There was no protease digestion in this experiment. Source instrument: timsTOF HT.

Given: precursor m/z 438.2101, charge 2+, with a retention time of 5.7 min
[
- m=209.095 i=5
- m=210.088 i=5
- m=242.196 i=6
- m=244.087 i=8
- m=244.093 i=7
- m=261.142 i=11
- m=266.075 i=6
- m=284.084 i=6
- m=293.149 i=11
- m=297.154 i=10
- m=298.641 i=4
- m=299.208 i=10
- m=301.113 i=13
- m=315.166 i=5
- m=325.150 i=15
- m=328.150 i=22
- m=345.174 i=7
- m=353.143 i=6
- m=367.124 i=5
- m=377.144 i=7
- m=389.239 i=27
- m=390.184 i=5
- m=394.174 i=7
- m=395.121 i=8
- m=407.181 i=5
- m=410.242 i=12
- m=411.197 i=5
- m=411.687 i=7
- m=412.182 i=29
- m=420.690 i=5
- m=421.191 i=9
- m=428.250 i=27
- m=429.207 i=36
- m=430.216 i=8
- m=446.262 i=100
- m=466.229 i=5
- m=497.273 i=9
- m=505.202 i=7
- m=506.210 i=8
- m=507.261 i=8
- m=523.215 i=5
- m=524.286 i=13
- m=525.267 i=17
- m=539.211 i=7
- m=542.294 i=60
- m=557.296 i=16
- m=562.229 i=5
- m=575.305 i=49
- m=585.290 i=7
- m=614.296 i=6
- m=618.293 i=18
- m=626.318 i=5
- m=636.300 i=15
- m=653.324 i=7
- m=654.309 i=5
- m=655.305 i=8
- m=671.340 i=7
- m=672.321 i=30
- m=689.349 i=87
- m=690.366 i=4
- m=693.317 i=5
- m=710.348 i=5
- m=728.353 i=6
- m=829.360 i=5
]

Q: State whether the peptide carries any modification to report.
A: No.

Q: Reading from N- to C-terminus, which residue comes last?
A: Glutamate, symbol E.

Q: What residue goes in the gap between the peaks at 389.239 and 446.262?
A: Peak-to-peak difference 57.023; matches glycine (G), residue mass 57.021.

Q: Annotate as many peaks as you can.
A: {"y4": 446.262, "y6": 689.349, "y5": 575.305, "precursor-H2O(2+)": 429.207, "y6-NH3": 672.321, "y3": 389.239, "y4-H2O": 428.250, "y5-H2O": 557.296, "b3": 301.113, "y2": 261.142, "int(EGK-H2O)": 297.154, "int(GKL)": 299.208, "y6-H2O": 671.340, "y6(2+)": 345.174, "int(EN)": 244.093, "b7": 728.353, "b3-NH3": 284.084, "int(EGK)": 315.166, "b7-H2O": 710.348}

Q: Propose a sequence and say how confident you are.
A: GENEGKLE 0.99